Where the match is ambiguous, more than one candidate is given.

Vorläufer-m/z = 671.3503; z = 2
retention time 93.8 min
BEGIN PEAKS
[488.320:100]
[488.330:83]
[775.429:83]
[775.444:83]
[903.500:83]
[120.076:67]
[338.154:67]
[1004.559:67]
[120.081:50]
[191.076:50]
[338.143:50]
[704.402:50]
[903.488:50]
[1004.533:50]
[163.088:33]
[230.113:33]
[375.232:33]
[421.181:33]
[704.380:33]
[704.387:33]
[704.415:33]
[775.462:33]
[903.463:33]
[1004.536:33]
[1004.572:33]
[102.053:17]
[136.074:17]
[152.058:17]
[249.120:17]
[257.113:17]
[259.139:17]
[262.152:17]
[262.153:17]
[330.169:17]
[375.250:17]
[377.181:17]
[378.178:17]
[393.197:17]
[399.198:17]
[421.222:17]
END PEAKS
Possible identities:
  (+43.01)-FFTQATDIISR | fairly confident
Mods: carbamylation on the N-terminus
Elemental formula: C60H92N16O19
Matched intensity: 35%
Backbone bonds with an ion: 7 of 10
From protein: Photosystem I reaction center subunit VI, chloroplastic (PSAH, P13352)
Measured neutral mass: 1340.686 Da
Order not fixed by the main ion series: F1-F2, T6-D7, S10-R11
Fragment annotation: 120.081 = F immonium; 163.088 = a1; 262.152 = y2; 338.154 = b2; 375.232 = y3; 377.181 = internal FTQ; 421.181 = b3-H2O; 488.320 = y4; 704.387 = y6; 775.429 = y7; 903.488 = y8; 1004.536 = y9

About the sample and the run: The sample was obtained from Chlamydomonas reinhardtii. The sample was digested using trypsin. Recorded on TripleTOF 5600.